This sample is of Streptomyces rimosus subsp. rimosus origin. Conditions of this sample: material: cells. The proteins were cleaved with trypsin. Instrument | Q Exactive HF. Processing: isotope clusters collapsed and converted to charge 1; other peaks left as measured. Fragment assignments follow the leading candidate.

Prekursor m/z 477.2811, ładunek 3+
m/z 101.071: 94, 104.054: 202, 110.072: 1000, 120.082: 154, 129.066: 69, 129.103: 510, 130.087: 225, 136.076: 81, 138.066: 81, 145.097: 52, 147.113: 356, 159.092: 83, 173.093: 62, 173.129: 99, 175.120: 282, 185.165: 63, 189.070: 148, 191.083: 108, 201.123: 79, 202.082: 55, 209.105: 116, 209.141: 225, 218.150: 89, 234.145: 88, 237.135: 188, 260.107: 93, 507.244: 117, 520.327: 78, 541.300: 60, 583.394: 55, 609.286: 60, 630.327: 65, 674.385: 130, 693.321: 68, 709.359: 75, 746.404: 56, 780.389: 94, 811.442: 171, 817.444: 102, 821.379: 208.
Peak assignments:
y1: 147.113
y8: 674.385
y9: 811.442
b2: 237.135
b5: 520.327
y1-H2O: 129.103
y1-NH3: 130.087
b12-H2O++: 541.300
a2: 209.141
int(GA-CO): 101.071
int(GA): 129.066
int(TA-CO): 145.097
int(TA): 173.093
immonium H: 110.072
Sequences that fit:
1. HVVIAVHGGAGTALK | fairly confident
Mods: none; Matched intensity: 54%; Bond coverage: 5 of 14; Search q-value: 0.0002; From protein: Isoaspartyl peptidase (iaaA, A0ABY3YVU0); Location: 56-70; Measured neutral mass: 1428.821 Da; Order taken from the database: H1-V2, V3-A5, G8-L14